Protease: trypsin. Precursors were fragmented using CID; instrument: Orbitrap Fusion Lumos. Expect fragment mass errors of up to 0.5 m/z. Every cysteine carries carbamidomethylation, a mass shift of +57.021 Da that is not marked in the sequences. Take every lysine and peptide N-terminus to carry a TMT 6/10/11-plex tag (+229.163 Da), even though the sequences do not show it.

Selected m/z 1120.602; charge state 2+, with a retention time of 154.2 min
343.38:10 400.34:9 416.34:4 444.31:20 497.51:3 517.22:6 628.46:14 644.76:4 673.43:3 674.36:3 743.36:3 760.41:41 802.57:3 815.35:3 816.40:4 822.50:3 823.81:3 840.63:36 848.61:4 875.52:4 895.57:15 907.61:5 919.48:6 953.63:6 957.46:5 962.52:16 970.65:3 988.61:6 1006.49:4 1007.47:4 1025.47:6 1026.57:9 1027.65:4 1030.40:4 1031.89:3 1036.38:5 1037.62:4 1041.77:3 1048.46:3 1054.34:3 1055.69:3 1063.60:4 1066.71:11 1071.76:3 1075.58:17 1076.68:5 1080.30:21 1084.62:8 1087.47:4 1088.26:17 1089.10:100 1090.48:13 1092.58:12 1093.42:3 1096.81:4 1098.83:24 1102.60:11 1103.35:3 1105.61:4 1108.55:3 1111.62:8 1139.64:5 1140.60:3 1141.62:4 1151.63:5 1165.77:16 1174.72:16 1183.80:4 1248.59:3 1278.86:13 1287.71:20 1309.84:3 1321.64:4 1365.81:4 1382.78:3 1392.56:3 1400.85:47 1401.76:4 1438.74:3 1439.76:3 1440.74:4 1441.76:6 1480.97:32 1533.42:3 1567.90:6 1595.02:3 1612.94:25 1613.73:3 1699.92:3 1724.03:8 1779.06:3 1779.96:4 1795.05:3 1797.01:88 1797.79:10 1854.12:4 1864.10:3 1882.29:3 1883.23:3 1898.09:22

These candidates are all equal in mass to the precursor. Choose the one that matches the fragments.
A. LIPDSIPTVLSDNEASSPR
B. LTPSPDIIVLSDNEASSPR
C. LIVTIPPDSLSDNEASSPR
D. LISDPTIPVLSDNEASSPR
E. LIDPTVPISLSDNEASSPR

Answer: B (LTPSPDIIVLSDNEASSPR).

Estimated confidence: confident, 99%
Marked peaks: 343.38 -> b1, 416.34 -> a2, 444.31 -> b2, 628.46 -> b4, 743.36 -> y7-NH3, 760.41 -> y7, 822.50 -> b6-H2O, 840.63 -> b6, 875.52 -> y8, 953.63 -> b7, 962.52 -> y9, 1066.71 -> b8, 1075.58 -> y10, 1076.68 -> y10 isotope, 1111.62 -> p-H2O++, 1165.77 -> b9, 1174.72 -> y11, 1278.86 -> b10, 1287.71 -> y12, 1365.81 -> b11, 1382.78 -> y13-H2O, 1400.85 -> y13, 1401.76 -> y13 isotope, 1480.97 -> b12, 1595.02 -> b13, 1612.94 -> y15, 1699.92 -> y16, 1724.03 -> b14, 1779.06 -> y17-H2O, 1779.96 -> y17-NH3, 1795.05 -> b15, 1797.01 -> y17, 1854.12 -> a16, 1864.10 -> b16-H2O, 1898.09 -> y18